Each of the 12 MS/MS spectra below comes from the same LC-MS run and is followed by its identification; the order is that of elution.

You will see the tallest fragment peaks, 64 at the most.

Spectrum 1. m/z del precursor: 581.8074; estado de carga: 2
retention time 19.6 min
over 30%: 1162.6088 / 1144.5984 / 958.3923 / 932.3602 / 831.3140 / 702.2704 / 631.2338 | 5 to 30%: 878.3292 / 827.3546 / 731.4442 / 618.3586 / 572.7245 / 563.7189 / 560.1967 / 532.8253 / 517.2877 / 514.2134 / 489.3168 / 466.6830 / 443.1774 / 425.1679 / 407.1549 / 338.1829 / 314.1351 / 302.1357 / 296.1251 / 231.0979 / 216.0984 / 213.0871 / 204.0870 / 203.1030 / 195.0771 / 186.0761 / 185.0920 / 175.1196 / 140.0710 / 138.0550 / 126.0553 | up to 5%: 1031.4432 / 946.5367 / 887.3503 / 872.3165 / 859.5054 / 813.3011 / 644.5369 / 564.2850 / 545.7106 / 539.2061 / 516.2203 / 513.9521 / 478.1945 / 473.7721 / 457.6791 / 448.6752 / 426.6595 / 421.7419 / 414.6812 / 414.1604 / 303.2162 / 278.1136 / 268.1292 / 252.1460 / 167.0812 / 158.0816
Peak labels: 175.1196 y1 +R, 303.2162 y2 +K, 489.3168 y4 +SV, 618.3586 y5 +E, 731.4442 y6 +I, 859.5054 y7 +Q, 946.5367 y8 +S, 473.7721 y8^2, 517.2877 y9^2 +S, 421.7419 y7-NH3^2, 414.1604 b4-H2O, 1162.6088 precursor
Assignment: ESSQIESVKR 0.90
Molecular formula: C47H83N15O19 | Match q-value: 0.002 | Protein: Zinc finger CCCH domain-containing protein 13 (ZC3H13, Q5T200) | Protein positions: 1380-1389

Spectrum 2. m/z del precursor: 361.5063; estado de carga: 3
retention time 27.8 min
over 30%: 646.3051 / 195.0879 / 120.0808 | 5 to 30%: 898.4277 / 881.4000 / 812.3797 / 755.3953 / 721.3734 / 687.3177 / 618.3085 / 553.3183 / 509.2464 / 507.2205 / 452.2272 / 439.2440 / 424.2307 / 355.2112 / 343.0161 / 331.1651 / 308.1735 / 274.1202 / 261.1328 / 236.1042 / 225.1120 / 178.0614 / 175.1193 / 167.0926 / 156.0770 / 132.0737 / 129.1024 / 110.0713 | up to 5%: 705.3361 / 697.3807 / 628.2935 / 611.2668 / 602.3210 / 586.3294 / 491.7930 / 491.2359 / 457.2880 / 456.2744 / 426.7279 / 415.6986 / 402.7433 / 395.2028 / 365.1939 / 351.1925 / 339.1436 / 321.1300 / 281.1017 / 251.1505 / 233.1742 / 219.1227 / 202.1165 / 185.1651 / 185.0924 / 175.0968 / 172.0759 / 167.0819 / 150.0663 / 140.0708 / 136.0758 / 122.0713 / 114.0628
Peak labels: 195.0879 b2 +GH, 308.1735 b3 +I, 395.2028 b4 +S, 509.2464 b5 +N, 646.3051 b6 +H, 415.6986 b8^2 +PS, 491.2359 b5-H2O, 628.2935 b6-H2O, 812.3797 b8-H2O, 167.0926 a2, 618.3085 a6, 167.0819 internal PS-H2O, 185.0924 internal PS, 251.1505 internal HI, 321.1300 internal SNH-H2O, 339.1436 internal SNH, 452.2272 internal HISN, 110.0713 imm(H), 120.0808 imm(F)
Assignment: GHISNHPSSF 0.99
Molecular formula: C47H67N15O15 | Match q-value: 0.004 | Protein: Epidermal growth factor receptor kinase substrate 8 (EPS8, Q12929) | Protein positions: 3-12

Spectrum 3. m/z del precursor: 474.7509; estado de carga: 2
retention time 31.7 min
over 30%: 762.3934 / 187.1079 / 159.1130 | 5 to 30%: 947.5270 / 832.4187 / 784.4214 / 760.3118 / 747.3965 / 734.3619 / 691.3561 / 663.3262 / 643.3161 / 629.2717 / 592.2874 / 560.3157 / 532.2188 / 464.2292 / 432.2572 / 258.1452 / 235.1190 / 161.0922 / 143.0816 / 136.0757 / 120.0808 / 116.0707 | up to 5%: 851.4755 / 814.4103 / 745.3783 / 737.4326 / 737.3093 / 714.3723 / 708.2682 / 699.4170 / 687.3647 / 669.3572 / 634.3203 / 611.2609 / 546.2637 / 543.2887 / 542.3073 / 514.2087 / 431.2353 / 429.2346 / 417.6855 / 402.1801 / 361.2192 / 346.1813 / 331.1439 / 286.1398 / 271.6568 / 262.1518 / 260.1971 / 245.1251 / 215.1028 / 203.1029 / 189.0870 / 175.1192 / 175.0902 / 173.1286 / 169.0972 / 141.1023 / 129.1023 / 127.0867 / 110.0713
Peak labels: 175.1192 y1 +R, 262.1518 y2 +S, 361.2192 y3 +V, 432.2572 y4 +A, 560.3157 y5 +Q, 691.3561 y6 +M, 346.1813 y6^2, 762.3934 y7 +A, 431.2353 y8^2 +V, 187.1079 b2 +SV, 258.1452 b3 +A, 245.1251 y2-NH3, 542.3073 y5-H2O, 543.2887 y5-NH3, 271.6568 y5-H2O^2, 169.0972 b2-H2O, 159.1130 a2, 331.1439 internal AMQ, 402.1801 internal AMQA
Assignment: SVAMQAVSR 0.99
Molecular formula: C38H69N13O13S | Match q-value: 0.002 | Protein: Perilipin-1 (PLIN1, O60240) | Protein positions: 266-274

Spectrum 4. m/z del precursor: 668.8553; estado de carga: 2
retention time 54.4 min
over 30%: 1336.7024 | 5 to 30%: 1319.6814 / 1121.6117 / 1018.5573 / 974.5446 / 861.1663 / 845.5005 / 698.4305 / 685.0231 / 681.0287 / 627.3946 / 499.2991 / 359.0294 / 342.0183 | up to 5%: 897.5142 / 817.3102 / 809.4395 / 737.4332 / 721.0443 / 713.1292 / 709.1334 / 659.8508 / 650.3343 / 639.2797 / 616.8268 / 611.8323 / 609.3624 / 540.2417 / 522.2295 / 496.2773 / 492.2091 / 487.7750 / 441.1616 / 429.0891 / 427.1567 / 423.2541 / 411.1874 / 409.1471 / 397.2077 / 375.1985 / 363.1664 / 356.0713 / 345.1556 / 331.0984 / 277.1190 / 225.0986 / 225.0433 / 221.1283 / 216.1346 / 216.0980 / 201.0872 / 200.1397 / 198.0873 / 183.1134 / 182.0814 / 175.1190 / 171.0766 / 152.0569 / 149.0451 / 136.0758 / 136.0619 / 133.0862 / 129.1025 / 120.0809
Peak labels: 175.1190 y1 +R, 499.2991 y4 +PVQ, 627.3946 y5 +K, 698.4305 y6 +A, 845.5005 y7 +F, 423.2541 y7^2, 974.5446 y8 +E, 487.7750 y8^2, 1121.6117 y9 +F, 611.8323 y10^2 +T, 216.0980 b2 +NT, 363.1664 b3 +F, 492.2091 b4 +E, 639.2797 b5 +F, 198.0873 b2-H2O, 345.1556 b3-H2O, 659.8508 precursor-H2O^2, 1336.7024 precursor, 120.0809 imm(F)
Assignment: NTFEFAKPVQR 0.99
Molecular formula: C61H93N17O17 | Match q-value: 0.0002 | Protein: Polypeptide N-acetylgalactosaminyltransferase 6 (GALNT6, Q8NCL4) | Protein positions: 304-314

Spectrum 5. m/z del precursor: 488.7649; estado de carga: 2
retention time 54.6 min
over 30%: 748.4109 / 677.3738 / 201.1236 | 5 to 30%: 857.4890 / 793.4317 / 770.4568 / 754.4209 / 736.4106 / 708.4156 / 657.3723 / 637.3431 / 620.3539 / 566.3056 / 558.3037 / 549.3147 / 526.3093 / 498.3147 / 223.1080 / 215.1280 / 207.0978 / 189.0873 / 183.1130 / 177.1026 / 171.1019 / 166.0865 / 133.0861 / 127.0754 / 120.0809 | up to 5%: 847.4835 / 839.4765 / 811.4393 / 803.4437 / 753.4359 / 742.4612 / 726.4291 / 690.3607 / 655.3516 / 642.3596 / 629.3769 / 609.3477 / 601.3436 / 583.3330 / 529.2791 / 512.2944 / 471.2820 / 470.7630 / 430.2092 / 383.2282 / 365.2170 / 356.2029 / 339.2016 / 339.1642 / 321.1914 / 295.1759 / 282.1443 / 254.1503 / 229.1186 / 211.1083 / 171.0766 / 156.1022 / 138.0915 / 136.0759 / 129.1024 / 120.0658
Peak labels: 166.0865 y1 +F, 223.1080 y2 +G, 549.3147 y5 +RAV, 620.3539 y6 +A, 677.3738 y7 +G, 748.4109 y8 +A, 847.4835 y9 +V, 229.1186 b2 +EV, 655.3516 b7, 754.4209 b8 +V, 811.4393 b9 +G, 211.1083 b2-H2O, 282.1443 b3-H2O, 339.1642 b4-H2O, 566.3056 b6-H2O, 637.3431 b7-H2O, 736.4106 b8-H2O, 793.4317 b9-H2O, 201.1236 a2, 726.4291 a8, 356.2029 internal AGAR, 120.0809 imm(F)
Assignment: EVAGARAVGF 0.99
Molecular formula: C43H69N13O13 | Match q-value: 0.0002 | Protein: Dipeptidase 1 (DPEP1, P16444) | Protein positions: 292-301

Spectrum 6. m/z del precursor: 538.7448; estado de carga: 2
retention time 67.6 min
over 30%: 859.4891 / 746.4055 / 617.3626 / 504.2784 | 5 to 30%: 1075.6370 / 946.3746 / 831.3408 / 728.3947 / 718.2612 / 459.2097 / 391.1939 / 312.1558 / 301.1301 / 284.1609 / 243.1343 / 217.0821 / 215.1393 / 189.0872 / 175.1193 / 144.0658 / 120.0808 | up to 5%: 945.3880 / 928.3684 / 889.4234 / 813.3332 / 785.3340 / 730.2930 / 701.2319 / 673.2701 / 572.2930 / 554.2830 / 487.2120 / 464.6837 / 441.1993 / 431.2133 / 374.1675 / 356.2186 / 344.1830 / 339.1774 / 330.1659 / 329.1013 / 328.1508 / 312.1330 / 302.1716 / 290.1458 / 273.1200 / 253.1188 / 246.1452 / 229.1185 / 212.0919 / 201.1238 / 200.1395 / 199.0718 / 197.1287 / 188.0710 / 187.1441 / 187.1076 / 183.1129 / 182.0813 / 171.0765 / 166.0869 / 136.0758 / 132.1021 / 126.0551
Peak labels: 132.1021 y1 +I, 246.1452 y2 +N, 301.1301 b2 +YH, 487.2120 b3 +W, 673.2701 b5 +AD, 730.2930 b6 +G, 831.3408 b7 +T, 945.3880 b8 +N, 229.1185 y2-NH3, 330.1659 y3-NH3, 813.3332 b7-H2O, 928.3684 b8-NH3, 464.6837 b8-NH3^2, 459.2097 a3, 136.0758 imm(Y)
Assignment: YHWADGTNI 0.90
Molecular formula: C49H65N13O15 | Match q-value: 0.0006
Likely co-fragmented peptide: DTIEIITDR (2+, m/z 538.29): 175.1193 y1, 217.0821 b2, 290.1458 y2, 391.1939 y3, 504.2784 y4, 572.2930 b5, 617.3626 y5, 746.4055 y6, 859.4891 y7

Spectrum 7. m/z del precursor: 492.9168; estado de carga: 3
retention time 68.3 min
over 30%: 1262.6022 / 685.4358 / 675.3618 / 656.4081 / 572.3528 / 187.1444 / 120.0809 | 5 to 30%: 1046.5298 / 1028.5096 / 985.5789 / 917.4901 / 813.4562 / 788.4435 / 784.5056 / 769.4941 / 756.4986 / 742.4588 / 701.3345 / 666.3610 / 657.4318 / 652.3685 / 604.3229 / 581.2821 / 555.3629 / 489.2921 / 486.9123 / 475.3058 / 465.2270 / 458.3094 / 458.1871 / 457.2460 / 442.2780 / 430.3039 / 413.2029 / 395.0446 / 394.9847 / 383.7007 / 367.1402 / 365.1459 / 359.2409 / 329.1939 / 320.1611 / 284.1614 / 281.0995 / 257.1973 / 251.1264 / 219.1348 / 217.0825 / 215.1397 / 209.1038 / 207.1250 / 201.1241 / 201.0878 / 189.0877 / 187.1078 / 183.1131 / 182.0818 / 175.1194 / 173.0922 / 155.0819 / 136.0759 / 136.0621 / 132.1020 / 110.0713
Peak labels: 175.1194 y1 +R, 489.2921 y3 +WK, 604.3229 y4 +D, 675.3618 y5 +A, 788.4435 y6 +L, 917.4901 y7 +E, 1046.5298 y8 +E, 581.2821 y9^2 +D, 1262.6022 y10 +T, 215.1397 b2 +TL, 1028.5096 y8-H2O, 413.2029 b4-H2O, 187.1444 a2, 486.9123 precursor-H2O^3
Assignment: TLTDEELADWKR 0.99
Molecular formula: C64H101N17O23 | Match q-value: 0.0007 | Protein: Signal transducer and activator of transcription 3 (STAT3, P40763) | Protein positions: 234-245

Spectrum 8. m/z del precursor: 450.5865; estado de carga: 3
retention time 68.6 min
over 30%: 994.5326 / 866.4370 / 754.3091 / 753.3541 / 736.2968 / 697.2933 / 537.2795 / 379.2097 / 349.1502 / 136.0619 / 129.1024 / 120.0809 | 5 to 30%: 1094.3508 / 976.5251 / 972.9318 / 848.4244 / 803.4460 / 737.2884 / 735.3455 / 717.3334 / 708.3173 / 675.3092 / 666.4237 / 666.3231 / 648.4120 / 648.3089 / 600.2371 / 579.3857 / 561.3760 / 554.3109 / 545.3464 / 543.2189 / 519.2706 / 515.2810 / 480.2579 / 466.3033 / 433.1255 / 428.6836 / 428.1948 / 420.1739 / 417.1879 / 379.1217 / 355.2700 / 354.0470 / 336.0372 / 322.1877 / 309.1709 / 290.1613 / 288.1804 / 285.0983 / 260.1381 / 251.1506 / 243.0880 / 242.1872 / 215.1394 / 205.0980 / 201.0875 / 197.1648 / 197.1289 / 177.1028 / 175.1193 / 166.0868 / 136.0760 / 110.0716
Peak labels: 175.1193 y1 +R, 322.1877 y2 +F, 379.2097 y3 +G, 480.2579 y4 +T, 537.2795 y5 +G, 666.3231 y6 +E, 753.3541 y7 +S, 866.4370 y8 +I, 994.5326 y9 +K, 554.3109 y10^2 +I, 519.2706 y5-H2O, 260.1381 y5-H2O^2, 648.3089 y6-H2O, 735.3455 y7-H2O, 848.4244 y8-H2O, 976.5251 y9-H2O, 466.3033 b4-H2O, 579.3857 b5-H2O, 666.4237 b6-H2O, 215.1394 a2, 177.1028 internal GF-CO, 205.0980 internal GF, 242.1872 internal IK, 355.2700 internal LIK, 120.0809 imm(F)
Assignment: ELIKISEGTGFR 0.99
Molecular formula: C60H100N16O19 | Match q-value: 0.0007 | Protein: Probable ATP-dependent RNA helicase DDX52 (DDX52, Q9Y2R4) | Protein positions: 253-264

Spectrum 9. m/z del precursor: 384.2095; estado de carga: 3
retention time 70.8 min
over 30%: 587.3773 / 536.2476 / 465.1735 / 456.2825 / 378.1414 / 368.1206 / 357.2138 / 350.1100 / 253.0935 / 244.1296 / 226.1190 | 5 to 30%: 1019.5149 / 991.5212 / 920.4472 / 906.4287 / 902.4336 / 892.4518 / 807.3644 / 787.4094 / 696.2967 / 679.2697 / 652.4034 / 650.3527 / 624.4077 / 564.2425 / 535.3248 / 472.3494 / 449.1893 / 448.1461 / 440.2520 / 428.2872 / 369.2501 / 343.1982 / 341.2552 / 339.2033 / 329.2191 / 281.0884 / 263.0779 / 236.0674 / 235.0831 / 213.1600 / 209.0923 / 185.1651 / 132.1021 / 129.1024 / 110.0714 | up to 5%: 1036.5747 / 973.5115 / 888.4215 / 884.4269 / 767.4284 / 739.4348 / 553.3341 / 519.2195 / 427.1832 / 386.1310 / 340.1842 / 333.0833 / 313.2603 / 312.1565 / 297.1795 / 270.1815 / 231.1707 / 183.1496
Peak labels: 132.1021 y1 +L, 231.1707 y2 +V, 472.3494 y4 +KI, 587.3773 y5 +D, 253.0935 b2 +DH, 368.1206 b3 +D, 465.1735 b4 +P, 564.2425 b5 +V, 679.2697 b6 +D, 807.3644 b7 +K, 920.4472 b8 +I, 1019.5149 b9 +V, 213.1600 y2-H2O, 235.0831 b2-H2O, 350.1100 b3-H2O, 902.4336 b8-H2O, 536.2476 a5, 892.4518 a8, 991.5212 a9, 244.1296 internal DK, 312.1565 internal DPV, 341.2552 internal KIV, 343.1982 internal VDK, 357.2138 internal DKI, 427.1832 internal DPVD, 440.2520 internal PVDK, 456.2825 internal VDKI, 553.3341 internal PVDKI, 652.4034 internal PVDKIV, 110.0714 imm(H)
Assignment: DHDPVDKIVL 0.99
Molecular formula: C51H83N13O17 | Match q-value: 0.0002 | Protein: Heterogeneous nuclear ribonucleoproteins A2/B1 (HNRNPA2B1, P22626) | Protein positions: 162-171

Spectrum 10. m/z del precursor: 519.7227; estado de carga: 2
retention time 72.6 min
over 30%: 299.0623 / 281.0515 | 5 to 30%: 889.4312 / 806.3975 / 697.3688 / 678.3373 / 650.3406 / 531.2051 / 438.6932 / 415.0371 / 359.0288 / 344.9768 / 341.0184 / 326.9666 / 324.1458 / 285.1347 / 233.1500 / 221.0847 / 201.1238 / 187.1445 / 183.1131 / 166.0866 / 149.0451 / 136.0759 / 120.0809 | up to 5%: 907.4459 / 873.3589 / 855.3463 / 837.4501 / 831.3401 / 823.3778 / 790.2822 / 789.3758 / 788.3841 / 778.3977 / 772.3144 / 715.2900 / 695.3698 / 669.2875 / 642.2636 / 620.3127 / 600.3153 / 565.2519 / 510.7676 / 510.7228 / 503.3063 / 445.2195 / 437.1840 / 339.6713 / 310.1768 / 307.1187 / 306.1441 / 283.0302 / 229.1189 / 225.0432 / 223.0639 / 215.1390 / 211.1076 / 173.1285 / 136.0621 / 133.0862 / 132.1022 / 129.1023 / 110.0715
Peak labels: 166.0866 y1 +F, 285.1347 b2 +FH, 531.2051 b4 +MD, 715.2900 b6 +PS, 772.3144 b7 +G, 873.3589 b8 +T, 437.1840 b8^2, 306.1441 y3-H2O, 855.3463 b8-H2O, 510.7228 precursor-H2O^2, 110.0715 imm(H), 120.0809 imm(F)
Assignment: FHMDPSGTF 0.90
Molecular formula: C47H63N11O14S | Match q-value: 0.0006 | Protein: Proteasome subunit alpha type-5 (PSMA5, P28066) | Protein positions: 154-162

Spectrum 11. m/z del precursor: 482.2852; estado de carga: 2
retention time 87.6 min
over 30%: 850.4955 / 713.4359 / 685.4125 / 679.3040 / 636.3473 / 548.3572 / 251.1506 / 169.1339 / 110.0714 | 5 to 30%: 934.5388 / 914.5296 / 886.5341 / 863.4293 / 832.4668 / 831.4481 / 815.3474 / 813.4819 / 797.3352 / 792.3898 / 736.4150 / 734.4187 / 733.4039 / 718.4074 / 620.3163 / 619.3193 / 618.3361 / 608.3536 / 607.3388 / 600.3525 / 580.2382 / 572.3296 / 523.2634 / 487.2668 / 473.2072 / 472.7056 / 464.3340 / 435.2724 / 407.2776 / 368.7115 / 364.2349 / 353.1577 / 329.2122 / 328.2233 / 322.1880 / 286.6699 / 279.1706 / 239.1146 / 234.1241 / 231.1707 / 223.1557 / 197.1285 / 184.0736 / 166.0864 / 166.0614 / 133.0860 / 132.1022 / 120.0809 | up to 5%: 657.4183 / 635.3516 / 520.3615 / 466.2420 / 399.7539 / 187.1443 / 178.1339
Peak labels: 132.1022 y1 +L, 231.1707 y2 +V, 328.2233 y3 +P, 239.1146 b2 +TH, 353.1577 b3 +N, 466.2420 b4 +L, 523.2634 b5 +G, 636.3473 b6 +I, 733.4039 b7 +P, 832.4668 b8 +V, 618.3361 b6-H2O, 619.3193 b6-NH3, 608.3536 a6, 110.0714 imm(H)
Assignment: THNLGIPVL 0.99
Molecular formula: C44H74N12O12 | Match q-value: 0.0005

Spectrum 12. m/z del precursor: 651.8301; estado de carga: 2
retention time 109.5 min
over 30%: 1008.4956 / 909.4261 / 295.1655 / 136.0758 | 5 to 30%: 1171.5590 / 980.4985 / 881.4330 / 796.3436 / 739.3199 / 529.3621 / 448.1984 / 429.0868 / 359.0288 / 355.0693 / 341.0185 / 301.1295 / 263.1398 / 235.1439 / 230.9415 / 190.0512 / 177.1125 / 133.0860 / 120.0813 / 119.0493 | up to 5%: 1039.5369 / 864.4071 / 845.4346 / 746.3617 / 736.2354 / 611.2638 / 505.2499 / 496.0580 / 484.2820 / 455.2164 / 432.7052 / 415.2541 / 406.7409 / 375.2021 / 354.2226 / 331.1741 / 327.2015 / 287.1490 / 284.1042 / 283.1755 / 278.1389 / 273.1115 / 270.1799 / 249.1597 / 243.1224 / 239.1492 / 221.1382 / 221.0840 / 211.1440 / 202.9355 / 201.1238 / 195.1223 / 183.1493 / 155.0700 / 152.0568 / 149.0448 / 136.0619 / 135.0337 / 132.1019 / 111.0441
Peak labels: 132.1019 y1 +L, 295.1655 y2 +Y, 301.1295 b2 +YH, 448.1984 b3 +F, 611.2638 b4 +Y, 739.3199 b5 +Q, 796.3436 b6 +G, 909.4261 b7 +L, 455.2164 b7^2, 1008.4956 b8 +V, 1171.5590 b9 +Y, 881.4330 a7, 980.4985 a8, 235.1439 internal VY-CO, 263.1398 internal VY, 270.1799 internal GLV, 120.0813 imm(F), 136.0758 imm(Y)
Assignment: YHFYQGLVYL 0.99
Molecular formula: C66H87N13O15 | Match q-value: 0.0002 | Protein: E3 ubiquitin-protein ligase HUWE1 (HUWE1, Q7Z6Z7) | Protein positions: 4151-4160

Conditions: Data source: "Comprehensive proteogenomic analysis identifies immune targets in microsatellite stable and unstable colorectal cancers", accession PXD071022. Taxon: Homo sapiens. Experimental condition: material: primary tumor tissue (colon); clinical group: colorectal adenocarcinoma; extract: HLA class I peptides (W6/32 immunoprecipitation). These peptides were analyzed without prior protease digestion. The data come from Orbitrap Ascend.